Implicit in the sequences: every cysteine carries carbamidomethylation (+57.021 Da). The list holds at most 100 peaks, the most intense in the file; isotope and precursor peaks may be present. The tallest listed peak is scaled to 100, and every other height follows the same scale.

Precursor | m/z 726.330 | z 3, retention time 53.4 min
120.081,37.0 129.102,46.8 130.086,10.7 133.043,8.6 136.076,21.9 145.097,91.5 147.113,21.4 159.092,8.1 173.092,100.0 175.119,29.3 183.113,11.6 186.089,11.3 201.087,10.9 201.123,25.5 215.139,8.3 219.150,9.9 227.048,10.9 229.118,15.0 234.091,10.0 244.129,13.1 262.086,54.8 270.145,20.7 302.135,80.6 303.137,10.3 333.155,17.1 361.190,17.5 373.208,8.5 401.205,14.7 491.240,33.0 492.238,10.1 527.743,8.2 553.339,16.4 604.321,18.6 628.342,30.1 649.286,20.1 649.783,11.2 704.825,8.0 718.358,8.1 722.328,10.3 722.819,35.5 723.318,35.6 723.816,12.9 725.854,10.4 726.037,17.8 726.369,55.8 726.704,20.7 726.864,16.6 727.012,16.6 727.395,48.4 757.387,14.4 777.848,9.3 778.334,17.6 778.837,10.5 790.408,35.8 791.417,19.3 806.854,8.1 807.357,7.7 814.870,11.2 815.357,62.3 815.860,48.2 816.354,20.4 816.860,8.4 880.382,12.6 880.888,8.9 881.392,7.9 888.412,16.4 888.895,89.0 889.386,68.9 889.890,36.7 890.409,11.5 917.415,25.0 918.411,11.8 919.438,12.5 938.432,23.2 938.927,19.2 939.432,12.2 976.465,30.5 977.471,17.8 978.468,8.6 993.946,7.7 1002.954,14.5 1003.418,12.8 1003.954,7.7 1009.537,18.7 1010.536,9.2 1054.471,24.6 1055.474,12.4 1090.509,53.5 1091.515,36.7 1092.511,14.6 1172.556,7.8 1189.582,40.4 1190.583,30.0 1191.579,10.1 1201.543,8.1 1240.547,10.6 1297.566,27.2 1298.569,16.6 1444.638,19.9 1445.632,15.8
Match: TAEVFGQFGGEHCQ[+0.9840]GPIGER (confidence 99%)
Mods: deamidation on Q14 | Elemental formula: C93H137N27O32S | Share of listed intensity explained: 55% | Backbone bonds with an ion: 13 of 19 | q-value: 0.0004
Peak assignments:
mz,ion
173.092,b2
145.097,a2
888.895,y16²⁺
302.135,b3
815.357,y15²⁺
815.860,y15²⁺ 13C
120.081,immonium F
723.318,y13²⁺ 13C
722.819,y13²⁺
976.465,b10-H2O
628.342,y6
175.119,y1
1297.566,y12
201.123,int. EV-CO
917.415,y8
1054.471,y9
938.432,y17²⁺
649.286,y12²⁺
1444.638,y13
938.927,y17²⁺ 13C
977.471,b10-H2O 13C
778.334,y14-NH3²⁺
361.190,y3
333.155,int. FGQ
1298.569,y12 13C
1445.632,y13 13C
229.118,int. EV
401.205,b4
1002.954,y18²⁺
757.387,y7
723.816,y13²⁺ 13C2
880.382,y16-NH3²⁺
919.438,b9-H2O
1055.474,y9 13C
939.432,y17²⁺ 13C2
918.411,y8 13C
186.089,int. GQ
649.783,y12²⁺ 13C
201.087,int. AE
1240.547,y11
778.837,y14-NH3²⁺ 13C
303.137,b3 13C
777.848,y14-H2O²⁺
880.888,y16-NH3²⁺ 13C
133.043,immonium C(cam)
978.468,b10-H2O 13C2
373.208,a4
527.743,y9²⁺
806.854,y15-NH3²⁺
881.392,y16-NH3²⁺ 13C2
807.357,y15-NH3²⁺ 13C
993.946,y18-H2O²⁺

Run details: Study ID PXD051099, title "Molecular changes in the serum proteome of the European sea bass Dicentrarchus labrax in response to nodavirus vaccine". Sample organism: Dicentrarchus labrax. Sample details: material: blood serum. Cleaved with trypsin. Instrument of acquisition: Orbitrap Exploris 480.